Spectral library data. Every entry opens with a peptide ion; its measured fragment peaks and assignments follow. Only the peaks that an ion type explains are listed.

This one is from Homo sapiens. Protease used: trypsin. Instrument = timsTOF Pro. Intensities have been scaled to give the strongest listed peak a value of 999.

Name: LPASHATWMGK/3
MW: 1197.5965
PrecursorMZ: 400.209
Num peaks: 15
296.136 445 ASH internal
335.178 793 y3
367.171 224 ASHA internal
393.188 495 PASH internal
397.183 458 SHAT internal
415.703 408 y7^2
450.214 361 y8-18^2
459.218 255 y8^2
464.227 349 PASHA internal
521.258 614 y4
622.304 999 y5
693.341 798 y6
830.400 503 y7
917.432 245 y8
988.463 166 y9
Est. probability: 0.99

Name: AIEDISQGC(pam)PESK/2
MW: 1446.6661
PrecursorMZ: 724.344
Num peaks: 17
363.185 116 y3
429.203 581 b4
460.241 153 y4
501.738 100 y9-17^2
524.276 122 b5-18
542.281 269 b5
601.318 130 a6
629.319 147 b6
634.287 314 y5
691.312 487 y6
802.341 114 y7-17
814.407 106 b8
819.365 154 y7
906.398 999 y8
1019.484 215 y9
1134.508 433 y10
1263.542 191 y11
Est. probability: 0.99

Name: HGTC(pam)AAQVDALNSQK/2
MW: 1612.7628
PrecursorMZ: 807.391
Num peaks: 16
362.200 253 y3
476.249 199 y4
541.217 129 b5
660.369 572 y6
670.303 224 b13^2
670.802 224 b13^2+i
710.347 131 y13^2
738.857 167 y14^2
740.320 200 b7
775.396 561 y7
798.388 593 precursor-18^2
798.881 999 precursor-17^2
839.384 402 b8
1025.452 350 b10
1073.565 301 y10
1138.538 230 b11
Est. probability: 0.99